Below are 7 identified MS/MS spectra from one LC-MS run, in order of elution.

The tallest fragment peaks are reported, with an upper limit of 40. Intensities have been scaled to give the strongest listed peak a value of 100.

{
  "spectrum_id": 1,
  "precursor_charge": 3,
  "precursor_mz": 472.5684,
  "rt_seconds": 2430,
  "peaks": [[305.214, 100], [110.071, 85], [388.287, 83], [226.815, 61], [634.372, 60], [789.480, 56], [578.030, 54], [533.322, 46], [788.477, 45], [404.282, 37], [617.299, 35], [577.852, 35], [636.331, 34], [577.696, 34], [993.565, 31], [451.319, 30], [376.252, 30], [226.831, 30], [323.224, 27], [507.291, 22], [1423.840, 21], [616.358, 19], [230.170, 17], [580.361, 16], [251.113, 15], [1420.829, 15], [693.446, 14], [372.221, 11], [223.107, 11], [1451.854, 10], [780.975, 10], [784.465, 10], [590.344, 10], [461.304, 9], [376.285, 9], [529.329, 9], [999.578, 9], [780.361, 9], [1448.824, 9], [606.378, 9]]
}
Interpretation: (+304.21)-AMEYGAENAR
Assignment confidence: 90%
Alternative assignments: nothing close
Cleavages seen: 4 of 9
Order not fixed by the main ion series: G5-R10
What each peak is: 305.214 cleaved tag | 376.252 b1 | 507.291 b2 | 617.299 y6 | 636.331 b3 | 780.361 y7

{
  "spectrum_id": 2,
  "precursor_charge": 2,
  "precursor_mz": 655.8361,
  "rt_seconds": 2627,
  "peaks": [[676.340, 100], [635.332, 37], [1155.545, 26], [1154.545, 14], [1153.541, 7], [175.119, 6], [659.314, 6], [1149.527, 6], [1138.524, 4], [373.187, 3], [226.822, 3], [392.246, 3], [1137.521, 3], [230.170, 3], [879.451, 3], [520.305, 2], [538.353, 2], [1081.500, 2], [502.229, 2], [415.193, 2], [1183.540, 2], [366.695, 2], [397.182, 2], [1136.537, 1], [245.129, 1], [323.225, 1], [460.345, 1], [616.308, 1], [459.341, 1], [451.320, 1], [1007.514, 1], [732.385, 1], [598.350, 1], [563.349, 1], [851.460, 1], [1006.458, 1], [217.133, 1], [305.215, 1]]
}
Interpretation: (+304.21)-SQDPFQER
Assignment confidence: 99%
Alternative assignments: nothing close
Cleavages seen: 7 of 7
Order not fixed by the main ion series: none
What each peak is: 175.119 y1 | 217.133 internal PF-CO | 245.129 internal PF | 305.215 cleaved tag | 373.187 internal PFQ | 392.246 b1 | 415.193 y3-NH3 | 502.229 internal PFQE | 520.305 b2 | 635.332 b3 | 659.314 y5-NH3 | 676.340 y5 | 732.385 b4 | 851.460 a5 | 879.451 b5 | 1007.514 b6

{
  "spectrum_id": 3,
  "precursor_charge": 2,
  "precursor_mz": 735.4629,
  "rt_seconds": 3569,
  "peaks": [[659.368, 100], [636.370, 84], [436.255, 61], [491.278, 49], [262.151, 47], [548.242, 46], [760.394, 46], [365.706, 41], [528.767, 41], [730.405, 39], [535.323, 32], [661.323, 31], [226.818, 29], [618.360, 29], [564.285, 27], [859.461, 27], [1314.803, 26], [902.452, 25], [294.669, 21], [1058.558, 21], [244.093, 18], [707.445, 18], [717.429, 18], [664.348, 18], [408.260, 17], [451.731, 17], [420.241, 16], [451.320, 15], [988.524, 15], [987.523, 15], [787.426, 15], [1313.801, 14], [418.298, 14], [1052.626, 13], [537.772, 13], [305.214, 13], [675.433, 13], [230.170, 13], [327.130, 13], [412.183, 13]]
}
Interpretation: (+304.21)-ISAVTSGVK(+304.21)
Assignment confidence: 85%
Alternative assignments: nothing close
Cleavages seen: 3 of 8
Order not fixed by the main ion series: S2-V4, T5-V8
What each peak is: 305.214 cleaved tag | 418.298 b1 | 451.320 y1 | 675.433 b4 | 1052.626 y8
Further peaks fit a co-eluting peptide: (+304.21)-DAPAAGDATAAQVVLGNDSR, charge 3, m/z 735.05; its peaks: 262.151 y2 | 491.278 b2 | 548.242 y5 | 659.368 b4 | 661.323 y6 | 730.405 b5 | 760.394 y7 | 787.426 b6 | 859.461 y8 | 902.452 b7 | 987.523 y9 | 1058.558 y10

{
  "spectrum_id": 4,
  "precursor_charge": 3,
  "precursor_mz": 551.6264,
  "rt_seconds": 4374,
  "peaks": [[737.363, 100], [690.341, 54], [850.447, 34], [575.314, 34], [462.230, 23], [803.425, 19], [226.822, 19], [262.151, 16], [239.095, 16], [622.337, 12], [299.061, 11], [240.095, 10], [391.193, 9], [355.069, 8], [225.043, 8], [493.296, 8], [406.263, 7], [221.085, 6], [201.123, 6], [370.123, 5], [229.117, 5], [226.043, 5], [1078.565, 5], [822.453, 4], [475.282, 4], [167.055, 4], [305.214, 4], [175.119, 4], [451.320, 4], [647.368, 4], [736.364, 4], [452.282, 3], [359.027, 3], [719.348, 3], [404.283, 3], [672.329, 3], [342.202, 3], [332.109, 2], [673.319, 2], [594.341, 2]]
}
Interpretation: (+304.21)-TSEDLLDLAESR
Assignment confidence: 99%
Alternative assignments: nothing close
Cleavages seen: 11 of 11
Order not fixed by the main ion series: none
What each peak is: 175.119 y1 | 201.123 internal DL-CO | 229.117 internal DL | 262.151 y2 | 305.214 cleaved tag | 332.109 internal SED | 342.202 internal DLL | 391.193 y3 | 406.263 b1 | 462.230 y4 | 475.282 b2-H2O | 493.296 b2 | 575.314 y5 | 594.341 a3 | 622.337 b3 | 672.329 y6-H2O | 673.319 y6-NH3 | 690.341 y6 | 719.348 b4-H2O | 737.363 b4 | 803.425 y7 | 822.453 a5 | 850.447 b5 | 1078.565 b7

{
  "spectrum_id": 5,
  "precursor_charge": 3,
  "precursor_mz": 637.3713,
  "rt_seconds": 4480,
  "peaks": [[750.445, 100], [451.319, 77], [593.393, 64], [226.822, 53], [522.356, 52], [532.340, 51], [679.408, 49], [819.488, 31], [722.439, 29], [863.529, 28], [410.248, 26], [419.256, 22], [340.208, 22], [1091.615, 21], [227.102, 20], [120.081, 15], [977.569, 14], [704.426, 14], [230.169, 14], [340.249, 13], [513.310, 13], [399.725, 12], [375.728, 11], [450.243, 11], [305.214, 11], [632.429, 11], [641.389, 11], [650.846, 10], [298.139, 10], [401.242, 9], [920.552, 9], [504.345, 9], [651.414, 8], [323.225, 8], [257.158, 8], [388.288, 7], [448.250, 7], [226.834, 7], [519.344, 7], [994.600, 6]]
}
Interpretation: (+304.21)-NIFAIGGNPEAAK(+304.21)
Assignment confidence: 99%
Alternative assignments: nothing close
Cleavages seen: 12 of 12
Order not fixed by the main ion series: none
What each peak is: 120.081 imm. F | 227.102 internal PE | 298.139 internal PEA | 305.214 cleaved tag | 401.242 y5-H2O²⁺ | 410.248 y5²⁺ | 419.256 b1 | 451.319 y1 | 504.345 a2 | 522.356 y2 | 532.340 b2 | 593.393 y3 | 651.414 a3 | 679.408 b3 | 704.426 y4-H2O | 722.439 y4 | 750.445 b4 | 819.488 y5 | 863.529 b5 | 920.552 b6 | 977.569 b7 | 1091.615 b8

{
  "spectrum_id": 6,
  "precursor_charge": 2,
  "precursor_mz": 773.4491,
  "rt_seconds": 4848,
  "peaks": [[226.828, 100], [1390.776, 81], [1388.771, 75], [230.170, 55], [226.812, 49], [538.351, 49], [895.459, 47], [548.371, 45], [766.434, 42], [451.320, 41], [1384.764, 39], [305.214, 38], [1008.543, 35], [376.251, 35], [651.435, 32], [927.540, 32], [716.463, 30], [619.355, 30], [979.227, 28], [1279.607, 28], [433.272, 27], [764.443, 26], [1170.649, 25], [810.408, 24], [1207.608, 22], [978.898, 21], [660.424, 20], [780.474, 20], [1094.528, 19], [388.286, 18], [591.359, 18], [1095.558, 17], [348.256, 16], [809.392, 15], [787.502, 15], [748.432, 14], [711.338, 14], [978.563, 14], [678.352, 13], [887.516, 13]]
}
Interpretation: (+304.21)-AGWFELSK(+304.21)
Assignment confidence: 99%
Alternative assignments: nothing close
Cleavages seen: 7 of 7
Order not fixed by the main ion series: none
What each peak is: 305.214 cleaved tag | 348.256 a1 | 376.251 b1 | 433.272 b2 | 451.320 y1 | 538.351 y2 | 591.359 a3 | 619.355 b3 | 651.435 y3 | 764.443 precursor-H2O²⁺ | 780.474 y4 | 895.459 b5 | 927.540 y5 | 1008.543 b6 | 1170.649 y7

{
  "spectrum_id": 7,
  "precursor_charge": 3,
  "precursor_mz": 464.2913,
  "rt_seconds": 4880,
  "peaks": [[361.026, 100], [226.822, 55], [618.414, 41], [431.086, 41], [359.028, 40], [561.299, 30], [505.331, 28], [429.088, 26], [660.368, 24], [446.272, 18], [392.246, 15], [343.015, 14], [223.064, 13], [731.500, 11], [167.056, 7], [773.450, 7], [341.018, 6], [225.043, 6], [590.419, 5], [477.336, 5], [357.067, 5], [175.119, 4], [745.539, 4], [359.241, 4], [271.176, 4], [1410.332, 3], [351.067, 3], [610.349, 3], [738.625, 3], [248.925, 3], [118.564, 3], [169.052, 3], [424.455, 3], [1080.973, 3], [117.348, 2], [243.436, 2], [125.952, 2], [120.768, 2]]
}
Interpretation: (+304.21)-SLLLVDSALR
Assignment confidence: 99%
Alternative assignments: nothing close
Cleavages seen: 8 of 9
Order not fixed by the main ion series: A8-L9
What each peak is: 175.119 y1 | 271.176 y2-NH3 | 359.241 y3 | 392.246 b1 | 446.272 y4 | 477.336 a2 | 505.331 b2 | 561.299 y5 | 590.419 a3 | 618.414 b3 | 660.368 y6 | 731.500 b4 | 773.450 y7

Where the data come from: Proteolytic enzyme: trypsin. Instrument for these spectra: Orbitrap Fusion Lumos.